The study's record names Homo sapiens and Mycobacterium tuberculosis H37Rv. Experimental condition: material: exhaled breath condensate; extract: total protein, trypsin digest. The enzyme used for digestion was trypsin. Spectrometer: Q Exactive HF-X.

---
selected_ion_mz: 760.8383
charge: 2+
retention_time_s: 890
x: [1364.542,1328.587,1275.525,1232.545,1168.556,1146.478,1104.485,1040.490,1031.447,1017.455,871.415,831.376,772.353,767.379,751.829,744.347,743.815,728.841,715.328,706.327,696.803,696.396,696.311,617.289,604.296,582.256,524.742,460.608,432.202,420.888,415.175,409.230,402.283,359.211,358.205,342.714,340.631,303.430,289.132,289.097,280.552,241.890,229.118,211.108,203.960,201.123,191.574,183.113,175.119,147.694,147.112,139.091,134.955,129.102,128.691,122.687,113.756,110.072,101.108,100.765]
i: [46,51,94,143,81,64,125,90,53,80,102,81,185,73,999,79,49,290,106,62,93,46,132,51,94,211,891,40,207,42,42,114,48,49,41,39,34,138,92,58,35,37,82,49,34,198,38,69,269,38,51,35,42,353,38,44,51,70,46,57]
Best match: KC(cam)QSWSSM(ox)TPHR
Assignment confidence: 0.99
Mods: carbamidomethylation on C2 and oxidation on M8; Elemental formula: C62H97N21O20S2; Calculated mass: 1519.6660 Da; Error: -2.6 ppm; Share of listed intensity explained: 37%; Bond coverage: 7 of 11; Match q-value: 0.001; From protein: Plasminogen (PLG, P00747); Location: 397-408; Species: Homo sapiens
Labelled peaks: 101.108 -> a1, 110.072 -> imm(H), 175.119 -> y1, 289.132 -> b2, 409.230 -> y3, 728.841 -> precursor-CH4SO²⁺, 744.347 -> y6, 751.829 -> precursor-H2O²⁺, 767.379 -> y7-CH4SO, 831.376 -> y7, 1017.455 -> y8, 1040.490 -> y9-CH4SO, 1104.485 -> y9, 1232.545 -> y10